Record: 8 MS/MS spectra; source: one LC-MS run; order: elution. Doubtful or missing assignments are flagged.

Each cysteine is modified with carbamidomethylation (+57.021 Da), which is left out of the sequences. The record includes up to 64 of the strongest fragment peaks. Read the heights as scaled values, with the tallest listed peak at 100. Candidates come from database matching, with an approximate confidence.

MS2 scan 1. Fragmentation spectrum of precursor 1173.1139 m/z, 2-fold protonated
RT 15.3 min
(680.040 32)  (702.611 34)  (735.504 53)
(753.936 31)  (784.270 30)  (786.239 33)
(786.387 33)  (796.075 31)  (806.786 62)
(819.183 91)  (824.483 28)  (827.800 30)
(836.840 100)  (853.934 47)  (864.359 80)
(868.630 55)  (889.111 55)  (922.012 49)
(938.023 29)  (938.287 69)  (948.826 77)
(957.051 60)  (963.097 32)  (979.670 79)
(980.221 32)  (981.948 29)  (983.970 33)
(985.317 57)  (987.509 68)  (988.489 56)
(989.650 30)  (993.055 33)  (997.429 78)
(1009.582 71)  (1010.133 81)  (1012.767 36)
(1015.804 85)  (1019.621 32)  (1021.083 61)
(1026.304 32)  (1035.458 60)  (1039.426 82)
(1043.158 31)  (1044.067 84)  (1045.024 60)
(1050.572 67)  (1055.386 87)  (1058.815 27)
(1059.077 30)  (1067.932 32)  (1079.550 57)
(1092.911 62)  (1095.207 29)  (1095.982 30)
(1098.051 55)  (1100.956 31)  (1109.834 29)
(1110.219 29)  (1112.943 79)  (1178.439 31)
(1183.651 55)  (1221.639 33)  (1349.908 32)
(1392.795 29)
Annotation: none
Top hit: no confident match
Measured neutral mass: 2344.213 Da

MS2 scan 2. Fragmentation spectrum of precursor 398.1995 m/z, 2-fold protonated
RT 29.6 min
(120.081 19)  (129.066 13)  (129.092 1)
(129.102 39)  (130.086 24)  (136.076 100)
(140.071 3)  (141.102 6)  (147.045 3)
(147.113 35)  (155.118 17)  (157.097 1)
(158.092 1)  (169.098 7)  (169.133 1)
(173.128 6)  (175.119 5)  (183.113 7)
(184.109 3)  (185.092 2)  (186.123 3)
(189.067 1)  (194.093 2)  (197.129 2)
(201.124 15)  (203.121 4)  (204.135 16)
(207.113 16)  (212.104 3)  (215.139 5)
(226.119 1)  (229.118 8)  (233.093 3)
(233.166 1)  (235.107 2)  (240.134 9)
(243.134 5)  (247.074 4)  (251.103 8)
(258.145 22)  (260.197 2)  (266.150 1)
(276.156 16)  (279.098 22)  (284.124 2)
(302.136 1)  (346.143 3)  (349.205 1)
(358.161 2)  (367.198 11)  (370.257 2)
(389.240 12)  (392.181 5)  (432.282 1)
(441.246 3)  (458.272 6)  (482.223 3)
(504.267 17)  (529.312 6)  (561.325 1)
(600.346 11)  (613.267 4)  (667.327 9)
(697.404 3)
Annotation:
| m/z | ion |
|---|---|
| 129.07 | b2 |
| 129.10 | y1-H2O |
| 130.09 | y1-NH3 |
| 136.08 | imm Y |
| 147.11 | y1 |
| 201.12 | int DL-CO |
| 207.11 | int AY-CO |
| 215.14 | int LE-CO |
| 229.12 | int DL |
| 235.11 | int AY |
| 243.13 | int LE |
| 251.10 | int YD-CO |
| 258.15 | y2-H2O |
| 276.16 | y2 |
| 279.10 | int YD |
| 358.16 | int DLE |
| 389.24 | y3 |
| 392.18 | int YDL |
| 504.27 | y4 |
| 667.33 | y5 |
Top hit: GAYDLEK
ID confidence: fairly high, 90%
Competing matches: none
Calculated mass: 794.3810 Da | Mass error: +4.3 ppm | Explained intensity: 66% | Protein's organism: Treponema denticola | Measured neutral mass: 794.384 Da
Another precursor seems to contribute: VPAAPSVR, 2+, precursor 398.74. Ions: y1 175.12, b2 197.13, y4 458.27, y5 529.31, y6 600.35, y7 697.40

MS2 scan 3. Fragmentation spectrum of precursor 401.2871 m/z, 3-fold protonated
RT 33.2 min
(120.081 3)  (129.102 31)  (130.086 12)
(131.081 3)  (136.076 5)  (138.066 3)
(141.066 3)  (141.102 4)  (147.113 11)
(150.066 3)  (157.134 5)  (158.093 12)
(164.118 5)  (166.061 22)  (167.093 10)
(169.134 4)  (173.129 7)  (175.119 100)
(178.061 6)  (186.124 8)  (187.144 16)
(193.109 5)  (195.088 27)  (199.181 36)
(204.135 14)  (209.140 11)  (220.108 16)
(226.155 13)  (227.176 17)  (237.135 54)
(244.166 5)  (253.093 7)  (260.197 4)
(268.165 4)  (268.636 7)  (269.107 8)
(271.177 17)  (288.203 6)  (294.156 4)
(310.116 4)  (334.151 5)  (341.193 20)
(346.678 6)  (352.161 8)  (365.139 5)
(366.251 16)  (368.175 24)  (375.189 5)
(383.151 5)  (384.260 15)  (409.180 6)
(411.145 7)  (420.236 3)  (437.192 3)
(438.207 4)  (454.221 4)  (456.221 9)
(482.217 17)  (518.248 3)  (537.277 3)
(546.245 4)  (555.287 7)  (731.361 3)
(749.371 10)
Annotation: none
Top hit: unassigned
Measured neutral mass: 1200.839 Da
Several fragments fit a peptide of similar m/z: VHMNVGTIGHVDHGK, 4+, precursor 400.96. Ions: y1 147.11, y2 204.14, b2 237.14, y3 341.19, b3 368.18, y4 456.22, b4 482.22, y5 555.29, y7 749.37

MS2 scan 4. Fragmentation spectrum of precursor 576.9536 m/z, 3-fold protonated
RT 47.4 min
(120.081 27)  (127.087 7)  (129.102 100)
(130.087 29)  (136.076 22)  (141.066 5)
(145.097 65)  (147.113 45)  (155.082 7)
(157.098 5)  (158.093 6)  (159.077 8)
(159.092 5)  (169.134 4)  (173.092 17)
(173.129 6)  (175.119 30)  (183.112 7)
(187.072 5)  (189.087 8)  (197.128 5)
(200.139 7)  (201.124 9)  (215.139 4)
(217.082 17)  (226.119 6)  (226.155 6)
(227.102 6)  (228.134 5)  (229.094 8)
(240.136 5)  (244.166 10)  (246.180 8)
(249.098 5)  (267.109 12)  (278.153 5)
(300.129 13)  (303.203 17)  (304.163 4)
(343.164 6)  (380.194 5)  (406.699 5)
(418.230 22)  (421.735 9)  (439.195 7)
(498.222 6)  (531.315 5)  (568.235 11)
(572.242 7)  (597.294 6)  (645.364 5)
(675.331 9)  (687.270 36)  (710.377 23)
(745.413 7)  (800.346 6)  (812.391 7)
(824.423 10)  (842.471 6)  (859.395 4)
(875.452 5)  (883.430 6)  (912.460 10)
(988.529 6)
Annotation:
| m/z | ion |
|---|---|
| 129.10 | y1-H2O |
| 130.09 | y1-NH3 |
| 147.11 | y1 |
| 173.13 | y3^2 |
| 246.18 | y2 |
| 421.74 | y8^2 |
| 498.22 | int PGVDE |
| 572.24 | b5 |
| 687.27 | b6 |
| 745.41 | y7 |
| 800.35 | b7 |
| 912.46 | y9-NH3 |
Top hit: RDQGDDLSPGVDEVVK
ID confidence: high, 98%
Competing matches: none
Calculated mass: 1727.8326 Da | Mass error: +3.7 ppm | Explained intensity: 34% | Protein's organism: Treponema denticola | Measured neutral mass: 1727.839 Da

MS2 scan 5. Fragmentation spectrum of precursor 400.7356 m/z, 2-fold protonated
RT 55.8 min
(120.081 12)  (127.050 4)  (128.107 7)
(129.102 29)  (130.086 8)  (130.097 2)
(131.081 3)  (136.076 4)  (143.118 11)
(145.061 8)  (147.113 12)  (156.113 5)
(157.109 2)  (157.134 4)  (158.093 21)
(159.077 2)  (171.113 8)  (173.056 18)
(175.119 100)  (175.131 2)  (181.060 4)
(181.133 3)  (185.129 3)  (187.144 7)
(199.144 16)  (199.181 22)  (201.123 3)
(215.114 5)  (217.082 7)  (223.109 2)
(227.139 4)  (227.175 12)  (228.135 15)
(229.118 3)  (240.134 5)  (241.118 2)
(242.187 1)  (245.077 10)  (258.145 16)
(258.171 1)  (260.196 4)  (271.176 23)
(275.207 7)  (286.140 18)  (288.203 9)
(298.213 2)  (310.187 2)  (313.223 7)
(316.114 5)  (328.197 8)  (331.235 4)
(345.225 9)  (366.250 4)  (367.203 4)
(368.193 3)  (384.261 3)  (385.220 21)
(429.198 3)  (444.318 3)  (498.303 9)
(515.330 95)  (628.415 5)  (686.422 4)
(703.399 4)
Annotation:
| m/z | ion |
|---|---|
| 143.12 | int GL-CO |
| 145.06 | a2 |
| 157.11 | y1-H2O |
| 158.09 | y1-NH3 |
| 171.11 | int GL |
| 173.06 | b2 |
| 175.12 | y1 |
| 199.18 | int LI-CO |
| 227.18 | int LI |
| 228.14 | int IGG |
| 258.15 | a3 |
| 258.17 | y5^2 |
| 271.18 | y2-NH3 |
| 286.14 | b3 |
| 288.20 | y2 |
| 328.20 | y3-NH3 |
| 345.23 | y3 |
| 385.22 | y4-NH3 |
| 498.30 | y5-NH3 |
| 515.33 | y5 |
| 628.42 | y6 |
Top hit: DGLIGGLR
ID confidence: low, 55%
Competing matches: something else [low, 45%]
Measured neutral mass: 799.457 Da

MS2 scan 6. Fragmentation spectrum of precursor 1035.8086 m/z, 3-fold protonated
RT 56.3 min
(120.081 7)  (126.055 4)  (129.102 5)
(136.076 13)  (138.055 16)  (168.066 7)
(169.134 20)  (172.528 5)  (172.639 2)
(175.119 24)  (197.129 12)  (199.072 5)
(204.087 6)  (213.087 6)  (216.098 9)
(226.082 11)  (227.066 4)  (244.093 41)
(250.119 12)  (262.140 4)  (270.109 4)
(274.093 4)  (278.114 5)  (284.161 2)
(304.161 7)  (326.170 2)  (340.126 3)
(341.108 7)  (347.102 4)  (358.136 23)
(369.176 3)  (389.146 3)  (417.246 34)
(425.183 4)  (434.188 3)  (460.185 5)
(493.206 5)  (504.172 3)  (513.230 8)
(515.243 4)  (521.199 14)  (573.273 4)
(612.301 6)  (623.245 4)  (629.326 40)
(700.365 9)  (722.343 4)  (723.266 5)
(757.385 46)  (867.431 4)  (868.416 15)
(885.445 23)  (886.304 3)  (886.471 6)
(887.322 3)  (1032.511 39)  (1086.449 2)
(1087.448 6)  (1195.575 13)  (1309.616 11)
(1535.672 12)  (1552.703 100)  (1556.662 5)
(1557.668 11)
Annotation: none
Top hit: not identified
Measured neutral mass: 3104.404 Da

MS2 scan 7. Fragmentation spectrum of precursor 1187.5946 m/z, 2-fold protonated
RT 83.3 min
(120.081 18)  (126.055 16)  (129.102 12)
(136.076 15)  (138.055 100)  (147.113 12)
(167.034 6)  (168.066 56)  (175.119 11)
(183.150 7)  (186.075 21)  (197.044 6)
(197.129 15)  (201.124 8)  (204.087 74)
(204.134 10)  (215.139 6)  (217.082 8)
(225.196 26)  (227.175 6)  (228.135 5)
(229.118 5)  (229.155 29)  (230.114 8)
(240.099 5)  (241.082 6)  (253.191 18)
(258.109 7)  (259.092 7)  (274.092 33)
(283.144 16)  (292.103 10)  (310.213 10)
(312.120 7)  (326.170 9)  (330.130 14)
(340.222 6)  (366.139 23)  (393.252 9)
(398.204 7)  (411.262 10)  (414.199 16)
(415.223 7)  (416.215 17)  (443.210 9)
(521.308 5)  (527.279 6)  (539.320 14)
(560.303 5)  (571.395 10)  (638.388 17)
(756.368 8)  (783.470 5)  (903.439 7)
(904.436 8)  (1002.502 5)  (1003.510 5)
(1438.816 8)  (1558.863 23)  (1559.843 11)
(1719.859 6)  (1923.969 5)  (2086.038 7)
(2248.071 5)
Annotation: none
Top hit: unknown
Measured neutral mass: 2373.175 Da

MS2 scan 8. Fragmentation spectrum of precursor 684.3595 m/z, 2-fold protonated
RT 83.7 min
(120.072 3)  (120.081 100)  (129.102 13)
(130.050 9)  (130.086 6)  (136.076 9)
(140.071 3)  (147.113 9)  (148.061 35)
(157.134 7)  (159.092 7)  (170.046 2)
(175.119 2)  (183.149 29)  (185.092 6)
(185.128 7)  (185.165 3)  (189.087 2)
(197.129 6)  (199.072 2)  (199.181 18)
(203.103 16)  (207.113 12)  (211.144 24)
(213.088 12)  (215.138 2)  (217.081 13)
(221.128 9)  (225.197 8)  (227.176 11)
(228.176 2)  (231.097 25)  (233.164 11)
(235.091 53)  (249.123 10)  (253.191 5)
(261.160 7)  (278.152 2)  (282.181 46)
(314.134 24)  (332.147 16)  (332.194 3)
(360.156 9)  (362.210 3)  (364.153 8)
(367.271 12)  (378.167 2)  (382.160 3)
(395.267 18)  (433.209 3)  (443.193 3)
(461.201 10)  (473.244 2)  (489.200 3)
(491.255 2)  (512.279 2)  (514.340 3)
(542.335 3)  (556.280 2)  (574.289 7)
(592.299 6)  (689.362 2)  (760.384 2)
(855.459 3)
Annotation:
| m/z | ion |
|---|---|
| 120.08 | imm F |
| 130.05 | y1-H2O |
| 148.06 | y1 |
| 157.13 | int IA-CO |
| 183.15 | int LP-CO |
| 185.13 | int IA |
| 203.10 | a2 |
| 211.14 | int LP |
| 213.09 | b2-H2O |
| 217.08 | y2-H2O |
| 221.13 | int TF-CO |
| 231.10 | b2 |
| 233.16 | int FL-CO |
| 235.09 | y2 |
| 249.12 | int TF |
| 261.16 | int FL |
| 282.18 | int PIA |
| 314.13 | b3-H2O |
| 332.15 | b3 |
| 360.16 | int ETF-H2O |
| 362.21 | int TFL |
| 364.15 | y3-H2O |
| 378.17 | int ETF |
| 382.16 | y3 |
| 395.27 | int LPIA |
| 461.20 | b4-H2O |
| 542.34 | int PIALF |
| 574.29 | b5-H2O |
| 592.30 | b5 |
| 689.36 | b6 |
| 855.46 | b8-H2O |
Top hit: TETFLPIALFSE
ID confidence: fairly high, 95%
Competing matches: none
Calculated mass: 1366.7020 Da | Mass error: +1.8 ppm | Explained intensity: 75% | Protein's organism: Treponema denticola | Measured neutral mass: 1366.704 Da

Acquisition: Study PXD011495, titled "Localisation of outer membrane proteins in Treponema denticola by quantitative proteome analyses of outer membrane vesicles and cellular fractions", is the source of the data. The analysed material came from Treponema denticola ATCC 35405. Sample details: strain: ATCC 35405. Proteolysis was carried out with trypsin. For these measurements the instrument was Q Exactive and fragmentation was done by HCD.